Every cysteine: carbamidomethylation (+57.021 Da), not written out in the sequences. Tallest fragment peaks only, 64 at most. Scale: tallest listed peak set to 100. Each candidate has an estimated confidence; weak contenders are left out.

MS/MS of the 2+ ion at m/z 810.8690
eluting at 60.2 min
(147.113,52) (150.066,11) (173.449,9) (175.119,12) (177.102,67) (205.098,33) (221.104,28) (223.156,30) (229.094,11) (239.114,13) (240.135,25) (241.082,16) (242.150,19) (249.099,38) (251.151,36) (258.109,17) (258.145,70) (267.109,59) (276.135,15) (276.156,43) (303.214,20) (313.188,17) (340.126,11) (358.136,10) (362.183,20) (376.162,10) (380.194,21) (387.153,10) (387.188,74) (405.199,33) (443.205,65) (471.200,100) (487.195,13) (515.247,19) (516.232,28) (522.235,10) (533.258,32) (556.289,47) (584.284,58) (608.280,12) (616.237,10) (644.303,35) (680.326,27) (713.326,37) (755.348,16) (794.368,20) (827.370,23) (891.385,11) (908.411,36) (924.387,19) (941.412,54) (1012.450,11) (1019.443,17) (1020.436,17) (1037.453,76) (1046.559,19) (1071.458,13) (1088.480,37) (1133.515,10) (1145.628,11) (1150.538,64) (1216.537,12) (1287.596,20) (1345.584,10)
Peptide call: GFEHLENNFQEEK
Assignment confidence: almost certain, 99%
Monoisotopic mass: 1619.7216 Da | Precursor mass error: +1.1 ppm | Explained intensity: 86% | Backbone bonds with an ion: 11 of 12 | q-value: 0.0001 | Protein: Uncharacterized protein (HMPREF0397_0705, D5RBX0) | Organism: Fusobacterium nucleatum | Order taken from the database: G1-F2
Annotated peaks: 147.113 y(1)+, 276.156 y(2)+, 405.199 y(3)+, 533.258 y(4)+, 680.326 y(5)+, 794.368 y(6)+, 908.411 y(7)+, 1037.453 y(8)+, 1150.538 y(9)+, 1287.596 y(10)+, 644.303 y(10)++, 205.098 b(2)+, 471.200 b(4)+, 584.284 b(5)+, 713.326 b(6)+, 827.370 b(7)+, 941.412 b(8)+, 1088.480 b(9)+, 1216.537 b(10)+, 1345.584 b(11)+, 258.145 y(2)-H2O+, 387.188 y(3)-H2O+, 515.247 y(4)-H2O+, 516.232 y(4)-NH3+, 891.385 y(7)-NH3+, 1019.443 y(8)-H2O+, 1020.436 y(8)-NH3+, 1133.515 y(9)-NH3+, 924.387 b(8)-NH3+, 1071.458 b(9)-NH3+, 177.102 a(2)+, 443.205 a(4)+, 556.289 a(5)+, 223.156 internal HL-CO, 229.094 internal NN, 239.114 internal EH-CO, 249.099 internal EH-H2O, 251.151 internal HL, 258.109 internal QE, 267.109 internal EH, 276.135 internal FQ, 340.126 internal ENN-H2O, 358.136 internal ENN, 362.183 internal EHL-H2O, 376.162 internal NNF, 380.194 internal EHL, 387.153 internal QEE

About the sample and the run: The biological material was derived from Fusobacterium nucleatum subsp. nucleatum ATCC 23726. Experimental condition: strain: ATCC 23726; material: cells; genome: NZ_CP028109.1. Enzyme: trypsin. For these measurements the instrument was Orbitrap Fusion and fragmentation was done by HCD.